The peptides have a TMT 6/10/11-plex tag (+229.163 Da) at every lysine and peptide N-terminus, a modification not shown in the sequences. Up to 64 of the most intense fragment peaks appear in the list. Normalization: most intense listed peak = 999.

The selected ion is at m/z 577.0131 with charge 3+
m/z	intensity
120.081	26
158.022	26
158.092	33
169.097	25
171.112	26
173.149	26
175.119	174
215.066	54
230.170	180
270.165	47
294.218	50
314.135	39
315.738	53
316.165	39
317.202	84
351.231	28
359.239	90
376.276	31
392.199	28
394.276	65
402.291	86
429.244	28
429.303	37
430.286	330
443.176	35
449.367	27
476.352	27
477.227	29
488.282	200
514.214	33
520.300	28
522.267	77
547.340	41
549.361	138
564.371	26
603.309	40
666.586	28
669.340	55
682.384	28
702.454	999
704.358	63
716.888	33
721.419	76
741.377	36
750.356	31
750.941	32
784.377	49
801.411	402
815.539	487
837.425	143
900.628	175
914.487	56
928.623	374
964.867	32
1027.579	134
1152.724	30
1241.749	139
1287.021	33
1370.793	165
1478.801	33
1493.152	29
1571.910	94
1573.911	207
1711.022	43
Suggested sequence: KDLIPTDEALR, probability 0.99
Intensity explained: 64% | Protein match: Plectin (PLEC, A0A8I3N0L9) | Location: 3867-3877 | Measured neutral mass: 1728.017 Da | Residues the ladder does not order: none
Annotation: y1 = 175.119 | y3 = 359.239 | y4 = 488.282 | y5 = 603.309 | y6 = 704.358 | y7 = 801.411 | y8 = 914.487 | y9 = 1027.579 | b1^2 = 294.218 | b2 = 702.454 | b3 = 815.539 | b4 = 928.623 | b7 = 1241.749 | b8 = 1370.793 | b9^2 = 721.419 | y1-NH3 = 158.092 | y7-NH3 = 784.377 | y7-H2O^2 = 392.199 | a4 = 900.628 | PTD internal = 314.135 | PTDE internal = 443.176 | PTDEA internal = 514.214 | whole tag = 230.170

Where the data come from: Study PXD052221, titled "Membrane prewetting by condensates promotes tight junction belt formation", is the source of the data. Sample species: Canis lupus familiaris. Conditions of this sample: strain: MDCK-II. Digestion protease: trypsin. Spectra were acquired on Orbitrap Fusion Lumos.